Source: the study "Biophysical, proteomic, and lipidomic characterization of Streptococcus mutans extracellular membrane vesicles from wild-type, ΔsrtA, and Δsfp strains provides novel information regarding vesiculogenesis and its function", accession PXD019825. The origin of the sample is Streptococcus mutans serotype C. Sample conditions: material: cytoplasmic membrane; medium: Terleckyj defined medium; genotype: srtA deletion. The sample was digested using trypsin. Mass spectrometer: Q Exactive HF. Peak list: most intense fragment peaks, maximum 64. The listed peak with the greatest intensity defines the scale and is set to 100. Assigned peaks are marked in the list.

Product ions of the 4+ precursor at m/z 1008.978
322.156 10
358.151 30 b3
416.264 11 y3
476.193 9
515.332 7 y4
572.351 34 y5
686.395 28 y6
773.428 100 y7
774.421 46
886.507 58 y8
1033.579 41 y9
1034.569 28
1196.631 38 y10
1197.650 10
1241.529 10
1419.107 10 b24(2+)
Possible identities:
1. GNWYYFDNNGHMVYGLQHLNGEVQYFLSNGVQLR (0.90)
Formula: C184H258N50O52S
Theoretical neutral mass: 4031.8802 Da
Protein match: Glucosyltransferase-S (gtfD, P49331)
Residues: 1125-1158